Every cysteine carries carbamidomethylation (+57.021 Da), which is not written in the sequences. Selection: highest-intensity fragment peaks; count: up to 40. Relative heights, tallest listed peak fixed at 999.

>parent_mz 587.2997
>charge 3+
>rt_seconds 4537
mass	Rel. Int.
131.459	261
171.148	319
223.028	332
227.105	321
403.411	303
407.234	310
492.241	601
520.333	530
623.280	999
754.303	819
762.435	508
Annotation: 171.15 a2, 407.23 b4, 492.24 y4, 520.33 b5, 623.28 y5
First choice: VVAHLIEPFMMETSR
Confidence: strong, 90%
Modifications: none
Theoretical neutral mass: 1758.8797 Da
Bond coverage: 4 of 14
Source protein: Methionine--tRNA ligase (metG, P67580)
Position in protein: 467-481

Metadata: Species listed for the study: Streptococcus pneumoniae TIGR4 and Streptococcus pneumoniae D39. Proteins were digested with trypsin. The measurements were made on Q Exactive HF.